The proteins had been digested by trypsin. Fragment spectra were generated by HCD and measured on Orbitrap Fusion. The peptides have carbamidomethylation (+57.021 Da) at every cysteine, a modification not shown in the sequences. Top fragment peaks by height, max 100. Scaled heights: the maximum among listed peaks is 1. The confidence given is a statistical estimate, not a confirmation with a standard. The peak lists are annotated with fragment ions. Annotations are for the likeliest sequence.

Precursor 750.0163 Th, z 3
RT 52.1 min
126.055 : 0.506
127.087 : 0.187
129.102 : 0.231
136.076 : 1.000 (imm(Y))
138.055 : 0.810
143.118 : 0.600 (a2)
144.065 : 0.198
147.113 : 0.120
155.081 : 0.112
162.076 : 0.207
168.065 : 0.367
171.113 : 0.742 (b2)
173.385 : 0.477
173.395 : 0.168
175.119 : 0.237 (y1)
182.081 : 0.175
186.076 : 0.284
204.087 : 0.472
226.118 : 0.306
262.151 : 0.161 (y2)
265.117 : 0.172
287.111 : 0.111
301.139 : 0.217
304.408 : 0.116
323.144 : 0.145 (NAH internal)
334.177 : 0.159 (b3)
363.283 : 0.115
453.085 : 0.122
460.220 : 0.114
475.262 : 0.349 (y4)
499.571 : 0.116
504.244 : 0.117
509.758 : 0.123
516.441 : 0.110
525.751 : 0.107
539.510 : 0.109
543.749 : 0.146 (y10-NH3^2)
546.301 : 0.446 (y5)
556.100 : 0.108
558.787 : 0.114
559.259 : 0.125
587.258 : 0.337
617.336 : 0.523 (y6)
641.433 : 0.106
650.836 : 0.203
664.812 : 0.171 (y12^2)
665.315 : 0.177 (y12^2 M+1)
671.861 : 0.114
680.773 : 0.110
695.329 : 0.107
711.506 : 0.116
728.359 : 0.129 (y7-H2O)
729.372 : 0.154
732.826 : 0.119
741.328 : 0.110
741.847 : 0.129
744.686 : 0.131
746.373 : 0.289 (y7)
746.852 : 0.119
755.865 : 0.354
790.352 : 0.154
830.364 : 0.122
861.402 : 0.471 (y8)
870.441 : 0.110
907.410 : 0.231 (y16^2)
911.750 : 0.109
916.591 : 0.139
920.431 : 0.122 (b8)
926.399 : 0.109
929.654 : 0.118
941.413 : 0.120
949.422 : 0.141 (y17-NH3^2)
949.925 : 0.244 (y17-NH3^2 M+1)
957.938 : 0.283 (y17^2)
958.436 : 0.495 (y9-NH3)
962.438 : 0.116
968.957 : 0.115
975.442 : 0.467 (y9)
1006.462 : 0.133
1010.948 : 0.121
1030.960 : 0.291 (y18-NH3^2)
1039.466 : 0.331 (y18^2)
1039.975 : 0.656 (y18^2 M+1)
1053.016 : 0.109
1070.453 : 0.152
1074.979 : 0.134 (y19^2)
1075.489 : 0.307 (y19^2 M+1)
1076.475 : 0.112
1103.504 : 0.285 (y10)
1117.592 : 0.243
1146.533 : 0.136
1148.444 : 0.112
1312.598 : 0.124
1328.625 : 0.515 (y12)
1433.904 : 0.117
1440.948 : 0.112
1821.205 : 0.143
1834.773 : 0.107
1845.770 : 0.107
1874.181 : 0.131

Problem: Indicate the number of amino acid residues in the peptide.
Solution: The peptide has 20 residues.

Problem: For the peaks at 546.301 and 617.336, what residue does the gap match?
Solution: The interval measures 71.035 and matches alanine (A), residue mass 71.037.

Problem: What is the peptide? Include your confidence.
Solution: VAYTNAHYPQQNDEAANVSR
How sure: very strong, 99%

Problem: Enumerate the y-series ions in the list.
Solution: y1, y2, y4, y5, y6, y7, y8, y9, y10, y12, y16, y17, y18 and y19.

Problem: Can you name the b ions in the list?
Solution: b2, b3 and b8.

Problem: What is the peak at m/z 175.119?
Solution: m/z 175.119 is identified as y1, representing the last residue (R), charge 1+.

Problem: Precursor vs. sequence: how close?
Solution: The calculated m/z comes out at 750.0174, for an error of -1.5 ppm.